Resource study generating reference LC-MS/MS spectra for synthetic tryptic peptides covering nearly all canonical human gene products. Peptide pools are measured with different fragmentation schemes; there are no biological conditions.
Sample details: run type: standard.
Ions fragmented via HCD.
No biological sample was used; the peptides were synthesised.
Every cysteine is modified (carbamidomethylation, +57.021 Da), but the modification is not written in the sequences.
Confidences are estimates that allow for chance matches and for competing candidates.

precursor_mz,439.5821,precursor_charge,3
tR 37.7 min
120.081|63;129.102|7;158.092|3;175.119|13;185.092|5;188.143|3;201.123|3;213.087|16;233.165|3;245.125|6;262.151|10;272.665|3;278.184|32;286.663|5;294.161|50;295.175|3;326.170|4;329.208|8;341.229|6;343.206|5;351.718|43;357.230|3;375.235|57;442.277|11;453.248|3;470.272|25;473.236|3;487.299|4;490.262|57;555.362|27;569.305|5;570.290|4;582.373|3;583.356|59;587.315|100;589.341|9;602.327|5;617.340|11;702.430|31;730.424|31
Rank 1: LARELFPDISR 0.99
Mods: none
Elemental formula: C59H97N17O17
Calculated mass: 1315.7248 Da
Observed mass: 1315.724 Da
Ion assignments: 175.119 is y1; 262.151 is y2; 375.235 is y3; 490.262 is y4; 587.315 is y5; 294.161 is y5 2+; 602.327 is y10 2+; 341.229 is b3; 470.272 is b4; 583.356 is b5; 730.424 is b6; 158.092 is y1-NH3; 245.125 is y2-NH3; 473.236 is y4-NH3; 569.305 is y5-H2O; 570.290 is y5-NH3; 453.248 is b4-NH3; 442.277 is a4; 555.362 is a5; 702.430 is a6; 185.092 is int. PD-CO; 201.123 is int. IS; 213.087 is int. PD; 326.170 is int. PDI; 120.081 is F immonium